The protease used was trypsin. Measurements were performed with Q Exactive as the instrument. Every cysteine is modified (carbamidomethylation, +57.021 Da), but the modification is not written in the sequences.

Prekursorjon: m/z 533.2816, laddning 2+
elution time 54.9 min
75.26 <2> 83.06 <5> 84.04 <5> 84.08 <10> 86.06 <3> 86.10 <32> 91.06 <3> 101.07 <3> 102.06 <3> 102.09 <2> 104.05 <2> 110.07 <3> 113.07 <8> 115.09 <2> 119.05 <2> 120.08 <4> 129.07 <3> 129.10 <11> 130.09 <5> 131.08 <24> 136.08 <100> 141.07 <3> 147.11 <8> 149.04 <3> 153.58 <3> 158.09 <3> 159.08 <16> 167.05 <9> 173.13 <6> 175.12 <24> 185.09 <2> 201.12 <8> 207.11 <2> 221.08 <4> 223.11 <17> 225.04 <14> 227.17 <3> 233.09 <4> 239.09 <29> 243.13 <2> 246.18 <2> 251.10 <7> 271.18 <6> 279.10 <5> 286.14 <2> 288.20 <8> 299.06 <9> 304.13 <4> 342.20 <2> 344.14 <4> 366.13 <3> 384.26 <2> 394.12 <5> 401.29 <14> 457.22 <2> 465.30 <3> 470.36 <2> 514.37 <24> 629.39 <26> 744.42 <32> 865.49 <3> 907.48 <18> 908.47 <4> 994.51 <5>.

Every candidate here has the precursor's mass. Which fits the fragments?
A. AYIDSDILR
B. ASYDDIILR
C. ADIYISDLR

Result: B, ASYDDIILR. Per candidate, the matched b and y ions number 4 for A, 9 for B and 3 for C.

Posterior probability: 99%
Fragment assignments: imm. Y = 136.08; y6 = 744.42; imm. L/I = 86.10; y5 = 629.39; a2 = 131.08; y1 = 175.12; y4 = 514.37; y7 = 907.48; int SY-CO = 223.11; b2 = 159.08; y3 = 401.29; y2 = 288.20; int SY = 251.10; y2-NH3 = 271.18; int YDD = 394.12; int YD = 279.10; y8 = 994.51; int DDI = 344.14; int SY-H2O = 233.09; b3-H2O = 304.13; int SYD = 366.13; b2-H2O = 141.07; int II = 227.17; y1-NH3 = 158.09; int DII = 342.20; y3-NH3 = 384.26